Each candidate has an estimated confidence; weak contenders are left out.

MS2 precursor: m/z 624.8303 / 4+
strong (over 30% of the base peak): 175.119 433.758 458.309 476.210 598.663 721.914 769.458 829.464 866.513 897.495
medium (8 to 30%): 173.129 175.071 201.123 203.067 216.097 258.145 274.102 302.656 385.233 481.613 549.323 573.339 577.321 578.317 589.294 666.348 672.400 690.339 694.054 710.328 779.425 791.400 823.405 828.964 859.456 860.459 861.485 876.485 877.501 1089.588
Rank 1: SDNTTAIHVDVRPSHPPVDVAIR
Posterior probability: 99%
Formula: C107H174N34O35; Theoretical neutral mass: 2495.2881 Da; Precursor error: +1.6 ppm; Matched intensity: 62%; Bonds covered: 11 of 22; Protein match: Dynein light chain type 1 2 (EmuJ_000967000, A0A068YI72); Position in protein: 75-97; Precursor neutral mass: 2495.292 Da; Stretches of unproven order: S1-D2, N3-I7, V11-H15, V20-I22
Assignments: 175.119 (y1), 458.309 (y4), 573.339 (y5), 672.400 (y6), 769.458 (y7), 385.233 (y7²⁺), 866.513 (y8), 433.758 (y8²⁺), 721.914 (y13²⁺), 481.613 (y13³⁺), 779.425 (y14²⁺), 828.964 (y15²⁺), 897.495 (y16²⁺), 598.663 (y16³⁺), 203.067 (b2), 175.071 (a2), 216.097 (NT internal), 829.464 (y15²⁺ M+1)

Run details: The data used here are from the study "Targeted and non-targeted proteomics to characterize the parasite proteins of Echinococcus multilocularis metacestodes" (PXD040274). The sample was taken from Echinococcus multilocularis. Sample details: material: metacestode vesicle tissue; method: nanoLC C18, Q Exactive, data-dependent label-free. Digestion protease: trypsin. The technique used to fragment the peptides was HCD.